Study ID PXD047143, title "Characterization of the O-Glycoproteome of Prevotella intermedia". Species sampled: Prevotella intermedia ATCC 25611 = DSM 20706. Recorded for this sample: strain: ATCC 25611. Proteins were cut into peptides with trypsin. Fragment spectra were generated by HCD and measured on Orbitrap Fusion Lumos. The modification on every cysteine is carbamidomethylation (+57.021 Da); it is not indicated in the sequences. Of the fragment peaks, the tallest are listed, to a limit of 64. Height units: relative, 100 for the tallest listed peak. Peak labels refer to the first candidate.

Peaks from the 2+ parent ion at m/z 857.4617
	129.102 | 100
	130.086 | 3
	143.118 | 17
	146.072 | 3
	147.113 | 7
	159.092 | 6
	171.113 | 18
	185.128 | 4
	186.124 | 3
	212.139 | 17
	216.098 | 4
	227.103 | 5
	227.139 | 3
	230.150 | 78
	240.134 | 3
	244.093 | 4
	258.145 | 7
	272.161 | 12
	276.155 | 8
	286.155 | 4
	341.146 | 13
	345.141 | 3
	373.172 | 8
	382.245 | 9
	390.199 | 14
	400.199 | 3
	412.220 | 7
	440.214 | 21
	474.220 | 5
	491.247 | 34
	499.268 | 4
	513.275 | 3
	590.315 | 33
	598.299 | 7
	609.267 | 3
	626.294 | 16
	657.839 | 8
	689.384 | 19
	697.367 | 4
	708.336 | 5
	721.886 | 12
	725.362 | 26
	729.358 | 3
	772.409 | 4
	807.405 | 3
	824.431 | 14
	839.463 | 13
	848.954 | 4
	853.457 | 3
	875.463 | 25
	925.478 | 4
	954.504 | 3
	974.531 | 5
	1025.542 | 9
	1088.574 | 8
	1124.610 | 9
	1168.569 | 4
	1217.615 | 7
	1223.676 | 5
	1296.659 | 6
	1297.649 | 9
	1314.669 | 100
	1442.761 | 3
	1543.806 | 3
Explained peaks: y1 +K = 147.113, y2 +E = 276.155, y3 +N = 390.199, y4 +T = 491.247, y5 +V = 590.315, y6 +V = 689.384, y7 +W = 875.463, y8 +V = 974.531, y9 +N = 1088.574, y10 +E = 1217.615, y11 +P = 1314.669, y11²⁺ = 657.839, y12 +K = 1442.761, y12²⁺ = 721.886, y13 +T = 1543.806, y13²⁺ = 772.409, b2 +GI = 171.113, b3 +T = 272.161, b8 = 839.463, b9 +W = 1025.542, b9²⁺ = 513.275, b10 +V = 1124.610, b11 +V = 1223.676, y1-H2O = 129.102, y1-NH3 = 130.086, y2-H2O = 258.145, y3-NH3 = 373.172, y4-NH3 = 474.220, y11-H2O = 1296.659, y11-NH3 = 1297.649, b4-H2O = 382.245, a2 = 143.118, parent-NH3²⁺ = 848.954, internal TK-H2O = 212.139, internal TN = 216.098, internal PE = 227.103, internal TK = 230.150, internal EN = 244.093, internal VW = 286.155, internal PEN = 341.146, internal TNE = 345.141, internal NVW = 400.199, internal PENV = 440.214, internal NVWV = 499.268, internal PENVW = 626.294, internal PENVWV = 725.362, Imm-W = 159.092
Best candidate: GITKPENVWVVTNEK - near certain, 99%
Chemical formula: C77H124N20O24
Precursor error: -0.5 ppm
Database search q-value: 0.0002
Order taken from the database: G1-I2